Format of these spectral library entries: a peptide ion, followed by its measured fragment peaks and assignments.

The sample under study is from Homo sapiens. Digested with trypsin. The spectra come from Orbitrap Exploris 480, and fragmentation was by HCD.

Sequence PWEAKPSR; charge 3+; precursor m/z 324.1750
```text
(125.071,144)
(129.102,999)
(130.065,85)
(159.092,239) imm W
(175.119,292) y1
(180.105,284) y3^2
(200.085,342)
(228.081,90)
(256.144,220) a2
(262.151,186) y2
(284.140,282) b2
(292.652,145)
(316.130,76) WE internal
(335.188,107) y6-18^2
(357.224,269)
(359.204,858) y3
(413.182,239) b3
(421.222,73)
(421.249,48)
(428.720,56) y7-17^2
(437.234,83) y7^2
(487.298,52) y4
(517.967,26)
(558.336,214) y5
(667.025,24)
(687.376,135) y6
(699.378,55)
(805.618,24)
```
Conf.: firm, 99%

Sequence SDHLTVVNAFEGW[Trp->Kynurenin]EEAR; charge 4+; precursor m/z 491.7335
```text
(120.081,999) imm F
(129.102,278)
(146.060,251)
(158.093,216) y1-17
(159.092,217) imm W
(175.119,230) y1
(201.123,102) TV internal
(214.119,72) VN internal
(246.156,273) y2
(249.124,105)
(274.119,148)
(285.156,74) VNA internal
(302.114,108)
(322.115,64) b3-18
(333.157,85) NAF internal
(340.126,128) b3
(375.199,221) y3
(387.203,45)
(447.257,42)
(453.210,135) b4
(486.232,60) y4-18
(504.242,313) y4
(536.247,240) b5-18
(554.257,207) b5
(630.336,69)
(635.315,314) b6-18
(653.326,236) b6
(694.317,71) y5
(703.371,75)
(703.872,101)
(733.331,50) y6-18
(751.339,296) y6
(752.327,95)
(814.449,53)
(854.429,79)
(862.371,72) y7-18
(866.443,63) b8
(880.381,252) y7
(937.478,67) b9
(1027.445,120) y8
```
Conf.: good, 90%

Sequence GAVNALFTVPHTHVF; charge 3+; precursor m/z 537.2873
```text
(120.081,533) imm F
(129.066,181) b2
(157.133,140)
(158.092,266) NA-28 internal
(183.113,145)
(186.087,377) NA internal
(214.118,263) VN internal
(228.134,140) b3
(235.119,168) PH internal
(285.156,187) AVN internal
(299.061,285)
(299.171,355) NAL internal
(338.182,84) THV internal
(344.197,110)
(353.218,146)
(369.190,190) y6^2
(402.214,153) y3
(415.234,58)
(416.037,135)
(417.033,78)
(445.230,56)
(473.225,199) PHTH internal
(503.266,138) y4
(542.782,67) y9^2
(544.299,98)
(554.280,62)
(572.293,342) PHTHV internal
(640.319,92) y5
(673.342,44)
(719.363,103) y6-18
(737.373,999) y6
(772.411,47)
(802.403,43)
(820.414,55)
(836.440,129) y7
(919.478,83) y8-18
(937.488,229) y8
(1066.539,51) y9-18
(1084.555,213) y9
(1197.641,37) y10
```
Conf.: firm, 99%

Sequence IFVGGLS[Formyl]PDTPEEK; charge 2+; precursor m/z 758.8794
```text
(120.081,717) imm F
(129.102,325) y1-18
(130.065,479)
(136.076,150)
(147.113,191) y1
(170.060,147)
(214.119,101) VGG internal
(219.149,132)
(233.165,999) a2
(240.134,129)
(244.166,207)
(261.160,904) b2
(329.222,41)
(335.194,77)
(345.214,41)
(356.145,99) PEE internal
(361.187,47) FVGG internal
(375.202,44)
(408.194,50) y7^2
(414.168,48)
(429.249,40)
(434.261,40)
(446.276,43)
(484.241,46) y4-18
(502.251,594) y4
(585.289,52) y5-18
(603.298,262) y5
(620.305,40)
(769.376,48)
(792.500,55)
(797.373,43) y7-18
(815.378,358) y7
(912.390,265) y8-18
(930.403,208) y8
(941.460,68)
(1043.488,80) y9
(1100.511,179) y10
(1111.527,50)
(1157.533,675) y11
(1256.603,355) y12
```
Conf.: good, 90%

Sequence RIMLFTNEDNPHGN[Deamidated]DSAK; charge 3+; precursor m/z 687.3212
```text
(120.081,497) imm F
(129.102,946) y1-18
(130.086,734) y1-17
(136.076,136)
(147.113,999) y1
(155.081,210)
(207.124,177) PH-28 internal
(218.150,223) y2
(235.119,266) PH internal
(305.182,568) y3
(365.161,589) y7^2
(370.154,254)
(401.233,151) b3
(404.682,205) y8-18^2
(413.688,629) y8^2
(420.209,350) y4
(514.317,568) b4
(562.751,220)
(563.252,430)
(578.733,314)
(592.257,900) y6
(661.385,612) b5
(673.285,348)
(681.980,377)
(720.857,178)
(726.341,229) b12-17^2
(729.316,428) y7
(734.854,150) b12^2
(762.433,279) b6
(826.368,487) y8
(876.475,311) b7
(878.385,294) b15^2
(912.901,135) b16-18^2
(913.399,197) b16-17^2
(921.905,160) b16^2
(922.407,205) y9-18
(1005.518,163) b8
(1120.546,797) b9
(1217.563,305) b10-17
(1234.587,907) b10
```
Conf.: firm, 98%

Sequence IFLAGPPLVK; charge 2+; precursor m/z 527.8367
```text
(120.081,950) imm F
(129.102,156) y1-18
(130.086,118) y1-17
(136.076,116)
(146.060,111)
(147.113,171) y1
(201.124,57)
(228.133,56)
(233.165,999) a2
(252.134,65) GPP internal
(261.160,649) b2
(306.108,84)
(308.197,79) PPL internal
(332.802,50)
(338.037,52)
(365.219,124) GPPL internal
(374.245,66) b3
(407.266,89) PPLV internal
(436.256,86)
(456.321,106) y4
(464.289,98)
(535.323,94)
(537.270,61)
(553.371,248) y5
(610.392,456) y6
(650.356,70)
(681.429,664) y7
(749.422,111)
(787.412,59)
(794.513,650) y8
(830.893,58)
(859.196,54)
(931.639,59)
(941.584,164) y9
```
Conf.: firm, 99%